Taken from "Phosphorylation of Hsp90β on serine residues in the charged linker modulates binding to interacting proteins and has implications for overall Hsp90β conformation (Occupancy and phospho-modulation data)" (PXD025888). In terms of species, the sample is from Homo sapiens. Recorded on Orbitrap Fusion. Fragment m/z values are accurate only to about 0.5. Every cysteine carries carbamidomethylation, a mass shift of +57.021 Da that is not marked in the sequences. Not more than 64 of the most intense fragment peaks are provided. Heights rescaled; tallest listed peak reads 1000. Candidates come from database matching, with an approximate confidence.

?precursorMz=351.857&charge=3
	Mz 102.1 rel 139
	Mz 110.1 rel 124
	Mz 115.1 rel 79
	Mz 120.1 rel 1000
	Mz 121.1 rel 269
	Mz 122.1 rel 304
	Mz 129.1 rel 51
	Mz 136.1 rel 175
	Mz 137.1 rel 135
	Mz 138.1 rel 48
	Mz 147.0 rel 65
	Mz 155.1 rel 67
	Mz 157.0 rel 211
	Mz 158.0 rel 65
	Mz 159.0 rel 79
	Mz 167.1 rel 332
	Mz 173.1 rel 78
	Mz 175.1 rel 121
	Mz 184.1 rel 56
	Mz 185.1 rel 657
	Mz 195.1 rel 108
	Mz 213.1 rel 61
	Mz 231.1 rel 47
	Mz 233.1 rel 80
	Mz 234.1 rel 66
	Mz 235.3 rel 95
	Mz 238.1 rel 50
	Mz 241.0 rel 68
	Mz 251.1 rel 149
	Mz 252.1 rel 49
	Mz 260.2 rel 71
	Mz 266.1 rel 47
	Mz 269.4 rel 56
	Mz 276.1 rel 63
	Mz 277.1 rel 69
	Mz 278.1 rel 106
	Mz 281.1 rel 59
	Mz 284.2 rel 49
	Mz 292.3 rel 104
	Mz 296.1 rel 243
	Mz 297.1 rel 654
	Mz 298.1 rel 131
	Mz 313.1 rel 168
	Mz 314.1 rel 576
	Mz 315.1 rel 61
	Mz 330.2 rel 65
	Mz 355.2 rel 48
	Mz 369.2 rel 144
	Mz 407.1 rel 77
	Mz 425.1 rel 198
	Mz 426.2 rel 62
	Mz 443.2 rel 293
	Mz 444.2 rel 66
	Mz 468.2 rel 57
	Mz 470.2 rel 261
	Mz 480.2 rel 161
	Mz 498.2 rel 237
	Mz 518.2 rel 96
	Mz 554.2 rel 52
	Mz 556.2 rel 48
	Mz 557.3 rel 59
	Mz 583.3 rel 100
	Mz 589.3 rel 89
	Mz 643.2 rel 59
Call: FR[Label:13C(6)15N(4)]PSLEER[Label:13C(6)15N(4)] (strong)
Molecular formula: C33[13C]12H72N6[15N]8O14
Calculated monoisotopic mass: 1052.5518 Da
Matched intensity: 41%
Neutral mass: 1052.549 Da
Residues the ladder does not order: F1-P3
Marked peaks: 120.1 [Imm-F]; 167.1 [y1-H2O]; 185.1 [y1]; 296.1 [b2-H2O or y2-H2O]; 314.1 [y2 or b2]; 425.1 [y3-H2O]; 443.2 [y3]; 444.2 [y3 isotope]; 480.2 [b4-H2O]; 498.2 [b4]; 556.2 [y4]; 643.2 [y5]